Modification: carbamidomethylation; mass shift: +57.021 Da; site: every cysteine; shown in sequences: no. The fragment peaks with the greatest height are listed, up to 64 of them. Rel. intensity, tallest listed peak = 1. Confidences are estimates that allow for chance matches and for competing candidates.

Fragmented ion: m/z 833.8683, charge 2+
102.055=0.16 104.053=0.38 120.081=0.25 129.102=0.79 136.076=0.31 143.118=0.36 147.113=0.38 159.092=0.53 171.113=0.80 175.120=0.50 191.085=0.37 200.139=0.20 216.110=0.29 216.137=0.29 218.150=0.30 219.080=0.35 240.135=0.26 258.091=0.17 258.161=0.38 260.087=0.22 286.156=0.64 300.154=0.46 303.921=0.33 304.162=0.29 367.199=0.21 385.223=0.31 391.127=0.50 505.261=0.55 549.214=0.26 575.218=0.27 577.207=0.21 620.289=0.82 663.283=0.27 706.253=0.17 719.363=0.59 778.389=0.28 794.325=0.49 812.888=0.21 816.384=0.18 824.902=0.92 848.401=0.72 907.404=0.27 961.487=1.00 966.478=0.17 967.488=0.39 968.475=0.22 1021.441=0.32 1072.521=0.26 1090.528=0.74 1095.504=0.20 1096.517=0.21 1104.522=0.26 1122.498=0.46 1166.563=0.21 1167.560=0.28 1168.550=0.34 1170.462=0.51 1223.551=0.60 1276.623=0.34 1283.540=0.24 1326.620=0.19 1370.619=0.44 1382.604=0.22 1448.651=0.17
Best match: MSGDWELEVN(+0.98)GTEAK
Confidence: 0.99
Modified residues: deamidation on N10 | Molecular formula: C70H107N17O28S | Monoisotopic mass: 1665.7192 Da | Matched intensity: 42% | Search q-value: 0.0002 | Protein: Complement component 1 Q subcomponent-binding protein, mitochondrial (C1qbp, O35658) | Location: 102-116 | Order taken from the database: M1-S2, G3-D4, G11-E13
Assigned peaks: 147.113: y1, 218.150: y2, 505.261: y5, 620.289: y6, 719.363: y7, 848.401: y8, 961.487: y9, 1090.528: y10, 1276.623: y11, 1448.651: y13, 219.080: b2, 391.127: b4, 577.207: b5, 706.253: b6, 129.102: y1-18, 200.139: y2-18, 1072.521: y10-18, 258.091: b3-18, 191.085: a2, 549.214: a5, 260.087: SGD internal, 102.055: immonium E, 104.053: immonium M, 159.092: immonium W

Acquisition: The biological source of the sample is Mus musculus. Experimental condition: genotype: wild type; health: healthy. The protein sample was treated with trypsin for digestion. Run on Q Exactive HF-X, fragmented with HCD.